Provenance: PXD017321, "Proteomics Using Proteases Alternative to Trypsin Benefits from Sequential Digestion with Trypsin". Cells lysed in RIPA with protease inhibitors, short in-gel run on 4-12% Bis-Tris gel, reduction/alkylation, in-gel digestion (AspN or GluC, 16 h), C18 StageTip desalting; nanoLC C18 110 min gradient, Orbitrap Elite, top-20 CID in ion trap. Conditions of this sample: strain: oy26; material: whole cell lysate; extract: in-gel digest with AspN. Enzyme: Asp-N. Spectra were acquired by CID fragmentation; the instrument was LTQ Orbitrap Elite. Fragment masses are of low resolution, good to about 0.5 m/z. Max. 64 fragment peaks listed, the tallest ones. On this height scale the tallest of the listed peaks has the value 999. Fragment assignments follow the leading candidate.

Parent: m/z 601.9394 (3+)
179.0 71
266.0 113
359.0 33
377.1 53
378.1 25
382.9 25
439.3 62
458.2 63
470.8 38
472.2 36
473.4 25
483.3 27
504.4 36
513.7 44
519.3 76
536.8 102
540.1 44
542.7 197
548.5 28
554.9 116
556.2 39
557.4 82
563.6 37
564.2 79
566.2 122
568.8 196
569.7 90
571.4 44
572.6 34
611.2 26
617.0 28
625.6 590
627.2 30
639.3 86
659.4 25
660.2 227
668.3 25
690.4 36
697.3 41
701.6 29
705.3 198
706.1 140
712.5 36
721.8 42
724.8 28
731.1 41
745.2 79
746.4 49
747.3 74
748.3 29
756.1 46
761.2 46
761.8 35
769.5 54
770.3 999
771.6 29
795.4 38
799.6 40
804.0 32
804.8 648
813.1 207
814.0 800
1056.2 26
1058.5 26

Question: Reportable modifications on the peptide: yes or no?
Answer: Yes, this peptide carries carbamidomethylation on C8, carbamidomethylation on C11 and carbamidomethylation on C14.

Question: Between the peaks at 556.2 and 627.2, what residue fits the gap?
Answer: The two peaks differ by 71.0; this matches alanine (A), residue mass 71.0.

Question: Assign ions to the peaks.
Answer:
| m/z | ion |
|---|---|
| 179.0 | y1 |
| 266.0 | y2 |
| 554.9 | y4 |
| 668.3 | y5 |
| 556.2 | b4 |
| 627.2 | b5 |
| 439.3 | b7 2+ |
| 519.3 | b8 2+ |
| 568.8 | b9 2+ |
| 625.6 | b10 2+ |
| 705.3 | b11 2+ |
| 770.3 | b12 2+ |
| 813.1 | b13 2+ |
| 542.7 | b13 3+ |
| 377.1 | y3-H2O |
| 747.3 | b6-NH3 |
| 804.8 | b13-H2O 2+ or b13-NH3 2+ |
| 748.3 | b6-NH3 iso1 |

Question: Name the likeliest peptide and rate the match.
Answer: DRRQAHLC(+57.02)VLC(+57.02)ESC(+57.02)
Confidence: 0.99
Close rivals: nothing close

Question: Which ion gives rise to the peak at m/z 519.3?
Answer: The signal at m/z 519.3 corresponds to b8 2+, namely the first 8 residues (DRRQAHLC), charge 2+.

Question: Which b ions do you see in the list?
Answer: b4, b5, b7, b8, b9, b10, b11, b12 and b13.